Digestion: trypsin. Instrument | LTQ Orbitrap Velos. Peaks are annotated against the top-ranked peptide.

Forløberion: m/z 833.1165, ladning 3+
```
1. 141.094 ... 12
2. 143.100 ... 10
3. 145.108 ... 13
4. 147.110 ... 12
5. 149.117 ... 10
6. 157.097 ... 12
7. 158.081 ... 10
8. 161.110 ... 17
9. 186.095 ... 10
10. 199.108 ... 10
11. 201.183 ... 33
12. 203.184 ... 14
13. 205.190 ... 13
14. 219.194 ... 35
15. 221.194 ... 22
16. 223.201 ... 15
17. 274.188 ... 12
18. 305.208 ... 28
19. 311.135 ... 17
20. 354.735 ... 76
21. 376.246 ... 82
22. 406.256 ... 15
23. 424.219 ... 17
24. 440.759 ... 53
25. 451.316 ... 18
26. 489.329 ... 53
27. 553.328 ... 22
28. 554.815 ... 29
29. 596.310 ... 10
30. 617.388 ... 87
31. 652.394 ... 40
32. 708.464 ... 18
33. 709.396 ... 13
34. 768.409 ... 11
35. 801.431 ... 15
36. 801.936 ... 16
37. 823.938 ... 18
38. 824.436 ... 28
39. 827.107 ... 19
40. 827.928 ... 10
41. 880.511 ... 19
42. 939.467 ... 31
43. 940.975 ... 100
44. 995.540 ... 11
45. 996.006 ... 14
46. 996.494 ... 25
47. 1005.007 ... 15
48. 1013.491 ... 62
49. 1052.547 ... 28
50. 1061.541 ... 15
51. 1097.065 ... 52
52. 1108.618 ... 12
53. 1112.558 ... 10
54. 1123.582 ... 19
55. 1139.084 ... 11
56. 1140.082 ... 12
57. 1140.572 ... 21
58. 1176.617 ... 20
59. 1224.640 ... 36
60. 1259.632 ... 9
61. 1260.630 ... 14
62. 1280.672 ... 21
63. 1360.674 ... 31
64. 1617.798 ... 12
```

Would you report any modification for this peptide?
Yes, this peptide carries an iTRAQ 8-plex tag on the N-terminus and an iTRAQ 8-plex tag on K18.

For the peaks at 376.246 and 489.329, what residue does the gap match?
The match is leucine or isoleucine (L/I): gap 113.083, residue mass 113.084.

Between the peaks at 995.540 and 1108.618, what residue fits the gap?
The distance between the peaks is 113.078, which fits the residue mass of leucine or isoleucine (L/I), 113.084.

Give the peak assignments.
y3 2+ = 354.735 | b1 = 376.246 | y5 2+ = 440.759 | y1 = 451.316 | b2 = 489.329 | y7 2+ = 554.815 | b3 = 617.388 | y3 = 708.464 | parent-H2O 3+ = 827.107 | y13 2+ = 827.928 | y5 = 880.511 | y15 2+ = 940.975 | y6 = 995.540 | y16-H2O 2+ = 996.006 | y16-NH3 2+ = 996.494 | y16 2+ = 1005.007 | y17-H2O 2+ = 1052.547 | y17 2+ = 1061.541 | y7 = 1108.618 | y9 = 1280.672 | b13 = 1617.798

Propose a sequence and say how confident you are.
[iTRAQ8plex]-AIQPESSSLGDLDGDTRK[iTRAQ8plex]
Assignment confidence: 99%
Other contenders: none

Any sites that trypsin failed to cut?
missed=1; after R17.

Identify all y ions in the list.
y1, y3, y5, y6, y7, y9, y13, y15, y16 and y17.